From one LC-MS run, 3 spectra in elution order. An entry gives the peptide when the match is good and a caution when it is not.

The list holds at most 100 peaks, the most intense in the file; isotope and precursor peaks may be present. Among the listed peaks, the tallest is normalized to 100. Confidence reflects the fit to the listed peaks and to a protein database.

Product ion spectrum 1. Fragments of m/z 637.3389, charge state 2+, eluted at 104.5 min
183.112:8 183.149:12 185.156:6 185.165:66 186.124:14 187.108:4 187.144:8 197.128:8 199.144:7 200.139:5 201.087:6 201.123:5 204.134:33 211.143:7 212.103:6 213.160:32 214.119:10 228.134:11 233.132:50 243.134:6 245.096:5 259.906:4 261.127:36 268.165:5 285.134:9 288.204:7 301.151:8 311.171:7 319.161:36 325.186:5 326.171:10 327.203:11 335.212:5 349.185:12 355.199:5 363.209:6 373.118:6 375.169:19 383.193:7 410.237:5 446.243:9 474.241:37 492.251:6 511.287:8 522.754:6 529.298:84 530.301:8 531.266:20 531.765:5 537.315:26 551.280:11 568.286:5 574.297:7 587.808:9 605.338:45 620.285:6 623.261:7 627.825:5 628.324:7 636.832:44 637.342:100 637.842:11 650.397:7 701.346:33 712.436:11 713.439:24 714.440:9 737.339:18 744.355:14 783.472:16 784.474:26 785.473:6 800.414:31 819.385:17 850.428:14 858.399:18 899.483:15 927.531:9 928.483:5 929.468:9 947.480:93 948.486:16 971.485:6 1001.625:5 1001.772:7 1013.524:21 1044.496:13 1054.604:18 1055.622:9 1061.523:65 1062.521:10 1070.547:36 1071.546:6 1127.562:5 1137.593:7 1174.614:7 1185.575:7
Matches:
1. VINPLGEPIDGK plus a sodium ion in place of a proton (+21.982 Da), site not determined (90%)
Protein match: ATP synthase subunit alpha (atpA, Q8KAW8)
Annotation: 637.342 [parent^2], 947.480 [y9], 529.298 [y5], 185.165 [a2], 1061.523 [y10], 474.241 [y9^2], 319.161 [y3], 1070.547 [b10], 204.134 [y2], 213.160 [b2], 531.266 [y10^2], 737.339 [y7], 948.486 [y9 13C], 186.124 [y2-H2O], 850.428 [y8], 1044.496 [y10-NH3], 183.149 [int. PL-CO], 228.134 [int. IN], 637.842 [parent^2 13C], 327.203 [b3], 1062.521 [y10 13C], 326.171 [int. PID], 929.468 [y9-H2O], 587.808 [y11^2], 511.287 [y5-H2O], 530.301 [y5 13C], 301.151 [y3-H2O], 211.143 [int. PL], 1174.614 [y11], 383.193 [int. PIDG], 522.754 [y10-NH3^2], 1071.546 [b10 13C], 212.103 [int. NP], 531.765 [y10^2 13C], 1127.562 [b11], 325.186 [int. INP], 268.165 [int. PLG], 200.139 [int. IN-CO], 187.108 [y2-NH3]

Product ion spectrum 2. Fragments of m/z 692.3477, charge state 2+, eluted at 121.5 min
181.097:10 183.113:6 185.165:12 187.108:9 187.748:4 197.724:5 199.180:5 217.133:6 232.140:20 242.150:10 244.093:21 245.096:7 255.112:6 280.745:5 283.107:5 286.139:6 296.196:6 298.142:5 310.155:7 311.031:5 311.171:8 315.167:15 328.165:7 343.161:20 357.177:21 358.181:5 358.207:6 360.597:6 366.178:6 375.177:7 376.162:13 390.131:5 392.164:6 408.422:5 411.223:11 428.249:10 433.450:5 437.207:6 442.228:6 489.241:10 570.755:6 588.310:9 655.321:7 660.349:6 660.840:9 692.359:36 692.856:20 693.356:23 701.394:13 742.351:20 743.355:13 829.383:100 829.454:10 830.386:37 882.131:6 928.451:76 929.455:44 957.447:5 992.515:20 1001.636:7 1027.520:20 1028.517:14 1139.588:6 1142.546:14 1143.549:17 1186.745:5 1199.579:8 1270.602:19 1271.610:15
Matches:
1. IGADVVSSYVW[Dioxidation]R (85%)
2. another sequence or form (15%)
Monoisotopic mass: 1382.6830 Da
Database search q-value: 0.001
Protein match: Uncharacterized protein (CT0984, Q8KDR1)
Annotation: 829.383 [y6], 928.451 [y7], 929.455 [y7 13C], 830.386 [y6 13C], 357.177 [b4], 244.093 [int. GAD], 742.351 [y5], 343.161 [int. GADV], 1027.520 [y8], 1270.602 [y11], 1143.549 [y9 13C], 1271.610 [y11 13C], 1142.546 [y9], 1028.517 [y8 13C], 743.355 [y5 13C], 376.162 [y2-NH3], 242.150 [b3], 187.108 [int. VS], 375.177 [y2-H2O], 245.096 [int. GAD 13C], 655.321 [y4], 286.139 [int. ADV], 358.181 [b4 13C]

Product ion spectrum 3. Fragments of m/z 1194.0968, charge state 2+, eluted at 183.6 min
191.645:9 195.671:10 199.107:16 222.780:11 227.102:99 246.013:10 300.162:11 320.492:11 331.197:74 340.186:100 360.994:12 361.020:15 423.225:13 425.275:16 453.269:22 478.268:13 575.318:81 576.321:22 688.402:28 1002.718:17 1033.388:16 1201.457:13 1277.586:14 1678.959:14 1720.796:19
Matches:
1. TIPELIYDGDATFFDIPFPSK with an M+1 precursor (60%)
2. another sequence or form (40%)
Annotation: 340.186 [int. IPE], 575.318 [y5], 331.197 [y3], 688.402 [y6], 576.321 [y5 13C], 453.269 [int. IPEL], 478.268 [y4], 423.225 [b4-H2O]

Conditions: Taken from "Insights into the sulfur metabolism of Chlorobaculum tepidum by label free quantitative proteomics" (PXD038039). Sample from Chlorobaculum tepidum TLS. Sample details: material: whole cell lysate; time: 40 hours post incubation. Proteins were digested with trypsin. Fragmentation mode: HCD.